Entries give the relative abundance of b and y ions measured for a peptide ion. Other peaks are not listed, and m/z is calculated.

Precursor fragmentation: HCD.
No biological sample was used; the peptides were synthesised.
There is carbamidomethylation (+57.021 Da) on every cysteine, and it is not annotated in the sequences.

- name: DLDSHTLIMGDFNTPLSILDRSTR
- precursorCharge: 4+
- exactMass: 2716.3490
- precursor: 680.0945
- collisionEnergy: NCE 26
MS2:
175.119	5.6 y1;
229.118	6.9 b2;
386.559	6.5 y10+++;
579.336	90.1 y10++;
629.859	45.7 y11++;
669.284	8.1 b6;
686.881	93.2 y12++;
760.415	42.1 y13++;
782.368	40.5 b7;
817.928	26.4 y14++;
830.420	9.5 y22+++;
846.439	100.0 y15++;
895.452	79.1 b8;
911.959	42.7 y16++;
1026.492	9.4 b9;
1198.541	26.5 b11
END

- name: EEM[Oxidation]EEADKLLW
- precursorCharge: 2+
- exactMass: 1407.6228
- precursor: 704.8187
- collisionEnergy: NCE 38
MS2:
205.097	100.0 y1;
259.092	24.5 b2;
318.181	35.6 y2;
406.128	40.7 b3;
431.265	0.9 y3;
535.170	6.6 b4;
559.360	7.3 y4;
664.213	5.2 b5;
674.387	4.8 y5;
735.250	3.9 b6;
745.424	4.8 y6;
850.277	3.2 b7;
874.467	2.5 y7;
978.372	1.6 b8;
1003.509	1.3 y8;
1091.456	6.3 b9;
1204.540	0.7 b10
END

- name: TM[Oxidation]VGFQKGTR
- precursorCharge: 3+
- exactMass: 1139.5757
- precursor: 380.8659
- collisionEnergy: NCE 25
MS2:
175.119	2.5 y1;
231.145	2.4 y4++;
249.090	15.0 b2;
276.167	1.7 y2;
295.174	1.6 y5++;
333.188	26.8 y3;
368.709	7.6 y6++;
397.219	44.1 y7++;
405.180	2.3 b4;
446.754	100.0 y8++;
461.283	16.9 y4;
520.271	30.9 y9++;
552.249	2.1 b5;
589.342	7.8 y5;
680.307	0.2 b6;
736.410	2.5 y6;
793.432	7.7 y7;
892.500	0.3 y8
END

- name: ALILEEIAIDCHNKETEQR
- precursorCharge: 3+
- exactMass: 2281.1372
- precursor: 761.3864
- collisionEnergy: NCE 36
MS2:
175.119	20.9 y1;
185.128	100.0 b2;
298.213	57.0 b3;
303.178	44.4 y2;
411.297	7.1 b4;
432.220	6.7 y3;
521.257	13.0 y8++;
533.268	31.9 y4;
601.273	44.6 y9++;
658.786	23.4 y10++;
662.310	26.8 y5;
669.382	6.5 b6;
715.328	27.1 y11++;
750.847	54.1 y12++;
790.405	26.6 y6;
807.389	30.8 y13++;
871.910	22.3 y14++;
904.448	48.8 y7;
936.431	29.8 y15++;
992.973	22.6 y16++;
1041.507	28.1 y8;
1049.515	5.0 y17++;
1201.538	31.4 y9;
1316.565	43.3 y10;
1429.649	16.9 y11;
1500.686	13.5 y12
END

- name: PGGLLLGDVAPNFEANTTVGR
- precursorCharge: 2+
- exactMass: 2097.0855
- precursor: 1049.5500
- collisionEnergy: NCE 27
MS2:
175.119	3.0 y1;
212.103	9.6 b3;
232.140	11.5 y2;
325.187	40.3 b4;
331.209	2.8 y3;
432.257	5.4 y4;
438.271	56.2 b5;
533.304	3.5 y5;
551.355	38.5 b6;
608.377	11.8 b7;
647.347	5.4 y6;
718.384	10.1 y7;
723.404	34.7 b8;
822.472	26.4 b9;
847.427	7.5 y8;
887.460	1.8 y17++;
893.509	39.2 b10;
972.513	1.0 y19++;
994.495	5.1 y9;
1104.605	1.5 b12;
1108.538	2.8 y10;
1205.591	100.0 y11;
1251.673	0.9 b13;
1276.628	56.7 y12;
1375.696	21.4 y13;
1380.716	1.8 b14;
1451.753	1.9 b15;
1490.723	12.6 y14;
1547.745	48.6 y15;
1565.796	1.1 b16;
1660.829	20.5 y16;
1773.913	5.6 y17;
1866.960	1.8 b19
END

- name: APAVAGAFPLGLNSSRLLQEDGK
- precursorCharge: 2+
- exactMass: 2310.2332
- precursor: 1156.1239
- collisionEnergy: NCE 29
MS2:
169.097	14.7 b2;
204.134	13.7 y2;
240.134	23.0 b3;
319.161	9.5 y3;
339.203	35.2 b4;
410.240	18.1 b5;
448.204	12.6 y4;
467.261	25.3 b6;
538.298	43.5 b7;
576.262	11.7 y5;
685.367	53.3 b8;
689.346	6.7 y6;
802.430	3.6 y7;
813.944	13.8 y15++;
887.478	15.1 y16++;
895.504	2.7 b10;
922.997	6.8 y17++;
951.508	22.2 y18++;
952.525	9.5 b11;
987.026	19.3 y19++;
1036.560	13.3 y20++;
1045.564	4.5 y9;
1054.560	19.4 b21++;
1065.609	4.6 b12;
1072.079	5.6 y21++;
1083.071	3.2 b22++;
1120.605	10.2 y22++;
1132.596	5.5 y10;
1246.639	9.6 y11;
1359.723	3.1 y12;
1416.744	14.4 y13;
1509.817	3.8 b16;
1529.828	4.1 y14;
1626.881	100.0 y15;
1773.949	19.0 y16;
1844.986	4.7 y17;
1864.044	3.1 b19;
1902.008	13.2 y18;
1973.045	9.1 y19
END

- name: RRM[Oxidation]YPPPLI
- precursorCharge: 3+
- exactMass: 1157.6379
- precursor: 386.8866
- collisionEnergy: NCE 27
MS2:
132.102	36.0 y1;
312.158	100.0 b4++;
360.684	58.0 b5++;
409.211	17.5 b6++;
457.737	25.0 b7++;
514.279	24.4 b8++
END

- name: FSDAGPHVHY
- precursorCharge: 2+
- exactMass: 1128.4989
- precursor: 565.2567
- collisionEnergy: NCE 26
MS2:
182.081	32.4 y1;
235.108	45.6 b2;
319.140	23.6 y2;
350.135	59.1 b3;
355.174	3.3 y6++;
390.693	35.1 y7++;
418.208	9.1 y3;
421.172	17.9 b4;
448.206	59.8 y8++;
474.720	62.0 b9++;
478.193	17.1 b5;
491.723	86.9 y9++;
555.267	7.7 y4;
652.320	52.9 y5;
709.342	92.0 y6;
712.305	10.4 b7;
780.379	58.0 y7;
811.373	17.6 b8;
895.406	100.0 y8;
982.438	60.5 y9
END

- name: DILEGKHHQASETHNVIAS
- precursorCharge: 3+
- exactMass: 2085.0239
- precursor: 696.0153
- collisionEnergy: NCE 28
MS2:
106.050	17.9 y1;
177.087	26.5 y2;
229.118	64.8 b2;
290.171	15.4 y3;
342.202	19.0 b3;
389.239	4.7 y4;
465.743	12.1 b8++;
471.245	5.8 b4;
528.266	8.6 b5;
529.773	26.8 b9++;
565.291	22.0 b10++;
608.807	5.0 b11++;
647.313	5.6 y12++;
673.328	17.2 b12++;
715.842	8.1 y13++;
723.852	10.9 b13++;
792.382	38.2 b14++;
808.400	20.8 y15++;
849.403	60.9 b15++;
872.922	28.8 y16++;
898.937	100.0 b16++;
929.464	56.9 y17++;
930.479	21.4 b8;
955.479	43.5 b17++;
957.464	6.5 y9;
990.998	19.7 b18++;
1028.501	9.4 y10;
1156.559	4.6 y11
END

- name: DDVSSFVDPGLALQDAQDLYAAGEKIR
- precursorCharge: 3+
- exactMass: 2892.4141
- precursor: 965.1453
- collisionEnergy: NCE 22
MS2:
175.119	1.1 y1;
231.061	8.3 b2;
288.203	0.5 y2;
330.130	18.3 b3;
416.298	0.8 y3;
417.162	12.0 b4;
504.194	2.7 b5;
510.795	0.6 y9++;
568.309	0.7 y10++;
602.362	1.7 y5;
651.262	10.8 b6;
667.857	0.7 y12++;
673.399	0.9 y6;
725.370	1.3 y13++;
744.436	1.6 y7;
750.330	10.7 b7;
789.400	1.8 y14++;
845.942	3.3 y15++;
865.357	6.0 b8;
881.460	8.9 y16++;
907.500	1.1 y8;
938.002	2.0 y17++;
966.513	5.0 y18++;
1015.039	100.0 y19++;
1020.584	1.8 y9;
1072.553	76.4 y20++;
1122.087	66.1 y21++;
1132.516	1.5 b11;
1135.611	1.1 y10;
1195.621	30.2 y22++;
1239.137	26.4 y23++;
1282.653	35.9 y24++;
1316.637	0.6 b13;
1332.187	0.8 y25++;
1334.706	1.5 y12;
1449.733	1.2 y13;
1577.792	0.8 y14
END

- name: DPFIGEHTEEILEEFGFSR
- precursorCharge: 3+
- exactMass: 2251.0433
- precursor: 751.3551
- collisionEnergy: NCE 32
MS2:
175.119	14.3 y1;
213.087	21.5 b2;
262.151	6.2 y2;
360.155	54.3 b3;
409.219	15.6 y3;
449.209	6.6 b8++;
466.241	62.1 y4;
473.239	9.4 b4;
513.730	7.3 b9++;
578.251	35.3 b10++;
613.309	66.3 y5;
634.793	9.3 b11++;
742.352	83.2 y6;
796.362	24.2 b7;
797.381	12.8 y13++;
871.394	100.0 y7;
890.413	23.3 y15++;
946.955	15.6 y16++;
984.479	68.0 y8;
1020.489	14.2 y17++;
1026.453	10.4 b9;
1097.563	17.8 y9;
1155.495	62.4 b10;
1226.605	6.8 y10;
1268.579	37.3 b11;
1381.663	7.5 b12;
1456.695	9.5 y12
END

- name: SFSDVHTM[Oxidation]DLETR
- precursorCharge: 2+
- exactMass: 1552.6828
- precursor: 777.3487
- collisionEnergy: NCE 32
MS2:
175.119	24.5 y1;
235.108	59.3 b2;
276.167	100.0 y2;
322.140	11.2 b3;
405.209	11.3 y3;
437.167	68.2 b4;
509.735	88.0 y8++;
518.293	61.9 y4;
536.235	17.2 b5;
559.269	31.7 y9++;
616.782	19.2 y10++;
633.320	26.4 y5;
660.298	43.9 y11++;
673.294	37.3 b6;
733.833	10.6 y12++;
774.342	28.9 b7;
780.356	22.0 y6;
881.403	88.0 y7;
1018.462	83.1 y8;
1036.404	13.6 b9;
1117.531	13.1 y9;
1232.558	9.8 y10;
1278.531	9.7 b11
END

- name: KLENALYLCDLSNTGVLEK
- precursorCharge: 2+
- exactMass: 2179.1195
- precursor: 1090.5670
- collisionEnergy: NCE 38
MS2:
147.113	71.4 y1;
242.186	30.7 b2;
276.155	69.4 y2;
371.229	64.7 b3;
389.239	100.0 y3;
485.272	18.3 b4;
488.308	26.2 y4;
545.329	63.5 y5;
556.309	45.6 b5;
646.377	62.2 y6;
669.393	65.3 b6;
710.861	9.2 b12++;
760.420	32.8 y7;
832.456	67.6 b7;
847.452	49.8 y8;
945.540	32.4 b8;
960.536	32.1 y9;
1075.563	22.4 y10;
1105.571	12.3 b9;
1220.598	43.4 b10;
1235.594	31.7 y11;
1333.682	10.1 b11;
1348.678	19.1 y12;
1420.714	9.4 b12;
1511.741	14.6 y13
END

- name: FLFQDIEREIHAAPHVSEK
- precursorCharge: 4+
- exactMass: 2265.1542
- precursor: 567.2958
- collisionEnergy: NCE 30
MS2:
147.113	14.8 y1;
261.160	20.6 b2;
348.687	5.7 y6++;
363.187	7.1 y3;
488.254	11.1 y9++;
536.287	6.5 b4;
539.290	22.2 y14+++;
544.796	5.5 y10++;
609.317	3.7 y11++;
620.318	20.1 y16+++;
635.332	4.5 b16+++;
646.338	3.9 b10++;
664.343	4.1 b17+++;
669.341	100.0 y17+++;
696.367	16.1 y6;
707.036	25.5 y18+++;
707.357	27.1 b18+++;
767.405	8.6 y7;
838.442	9.4 y8;
865.945	15.3 y15++
END